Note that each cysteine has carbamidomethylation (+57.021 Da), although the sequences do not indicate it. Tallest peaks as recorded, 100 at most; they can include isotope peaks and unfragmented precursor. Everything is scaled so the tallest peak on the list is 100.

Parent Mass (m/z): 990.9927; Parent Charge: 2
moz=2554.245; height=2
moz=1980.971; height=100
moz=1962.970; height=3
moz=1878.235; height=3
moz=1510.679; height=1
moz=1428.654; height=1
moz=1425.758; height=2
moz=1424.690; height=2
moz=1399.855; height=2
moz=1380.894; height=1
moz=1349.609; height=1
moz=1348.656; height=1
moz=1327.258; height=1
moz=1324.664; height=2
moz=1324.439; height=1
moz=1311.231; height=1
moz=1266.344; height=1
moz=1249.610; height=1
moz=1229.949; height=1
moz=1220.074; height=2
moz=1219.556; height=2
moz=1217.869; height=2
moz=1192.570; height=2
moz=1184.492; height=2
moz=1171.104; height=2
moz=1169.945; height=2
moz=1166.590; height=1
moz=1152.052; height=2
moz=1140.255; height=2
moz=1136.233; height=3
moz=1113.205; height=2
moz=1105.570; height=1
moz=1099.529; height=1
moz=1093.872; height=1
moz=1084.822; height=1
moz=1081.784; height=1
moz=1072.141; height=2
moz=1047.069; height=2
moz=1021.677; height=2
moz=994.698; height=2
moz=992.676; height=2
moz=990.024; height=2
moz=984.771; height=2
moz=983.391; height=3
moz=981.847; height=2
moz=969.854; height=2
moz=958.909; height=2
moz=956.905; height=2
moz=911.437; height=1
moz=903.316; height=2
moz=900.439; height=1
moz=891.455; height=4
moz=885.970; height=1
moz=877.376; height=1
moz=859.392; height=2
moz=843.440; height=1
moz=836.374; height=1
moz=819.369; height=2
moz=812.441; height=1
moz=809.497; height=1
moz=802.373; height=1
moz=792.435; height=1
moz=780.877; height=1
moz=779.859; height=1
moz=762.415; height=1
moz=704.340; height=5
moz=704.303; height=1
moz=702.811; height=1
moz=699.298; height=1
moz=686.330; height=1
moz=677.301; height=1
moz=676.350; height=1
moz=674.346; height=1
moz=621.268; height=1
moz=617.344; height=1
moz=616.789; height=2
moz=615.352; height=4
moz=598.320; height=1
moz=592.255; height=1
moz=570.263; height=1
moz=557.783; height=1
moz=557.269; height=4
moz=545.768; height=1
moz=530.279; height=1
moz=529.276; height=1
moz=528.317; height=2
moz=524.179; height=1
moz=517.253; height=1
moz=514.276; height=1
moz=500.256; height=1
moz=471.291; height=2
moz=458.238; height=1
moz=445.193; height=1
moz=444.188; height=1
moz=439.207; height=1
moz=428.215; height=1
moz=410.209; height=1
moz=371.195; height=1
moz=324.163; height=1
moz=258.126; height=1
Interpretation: AAIDWFDGK(hib)EFSGNPIK (0.40)
Observed mass: 1979.971 Da
Ion assignments:
b4 371.195
y4 471.291
y5 528.317
a5 529.276
b9^2 545.768
b5 557.269
y6-NH3 598.320
y6 615.352
b6-H2O 686.330
b6 704.340
y7 762.415
b7 819.369
y8 891.455
y15-NH3^2 911.437
y9 1105.570
b10 1219.556
b11-NH3 1349.609
y12 1424.690
b13 1510.679
p 1980.971

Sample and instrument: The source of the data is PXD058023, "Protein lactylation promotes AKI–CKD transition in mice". The sample comes from Mus musculus. Experimental condition: material: kidney. Enzyme: trypsin. Tandem mass spectra were obtained on timsTOF Pro. Note that fragments of known charge are reported as if singly charged.